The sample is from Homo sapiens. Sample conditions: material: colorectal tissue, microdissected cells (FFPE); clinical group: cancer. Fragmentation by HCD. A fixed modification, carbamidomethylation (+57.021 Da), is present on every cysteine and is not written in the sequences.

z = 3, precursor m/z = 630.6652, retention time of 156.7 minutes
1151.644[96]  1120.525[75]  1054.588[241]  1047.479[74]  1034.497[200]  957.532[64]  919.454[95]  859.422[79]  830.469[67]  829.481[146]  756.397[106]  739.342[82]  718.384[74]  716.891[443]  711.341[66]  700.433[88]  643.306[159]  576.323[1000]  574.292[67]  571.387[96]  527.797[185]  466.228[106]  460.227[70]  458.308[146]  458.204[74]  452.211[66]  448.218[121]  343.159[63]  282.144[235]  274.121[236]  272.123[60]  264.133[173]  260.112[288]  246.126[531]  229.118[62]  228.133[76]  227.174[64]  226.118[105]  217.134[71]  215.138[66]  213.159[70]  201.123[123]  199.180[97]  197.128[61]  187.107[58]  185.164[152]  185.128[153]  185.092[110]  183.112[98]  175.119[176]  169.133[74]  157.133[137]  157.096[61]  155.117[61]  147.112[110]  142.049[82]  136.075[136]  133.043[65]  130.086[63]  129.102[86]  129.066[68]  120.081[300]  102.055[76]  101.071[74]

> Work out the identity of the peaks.
y(1): 175.119
y(4): 458.308
y(5): 571.387
y(6): 700.433
y(7): 829.481
y(8): 957.532
y(9): 1054.588
y(9)(2+): 527.797
y(10): 1151.644
y(10)(2+): 576.323
y(13)(2+): 716.891
b(2): 274.121
b(4): 458.204
b(7): 739.342
a(1): 133.043
a(2): 246.126
int. PS-CO: 157.096
int. PS: 185.092
int. LI-CO: 199.180
int. PQ: 226.118
int. LI: 227.174
int. PSP-H2O: 264.133
int. PSP: 282.144
int. PPQE: 452.211
int. PSPPS: 466.228
Q immonium: 101.071
E immonium: 102.055

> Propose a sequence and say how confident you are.
CLPSPPSPPQEEIGLIR, probability 0.99

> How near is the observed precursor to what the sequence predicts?
m/z (calc) = 630.6645; error = +1.1 ppm.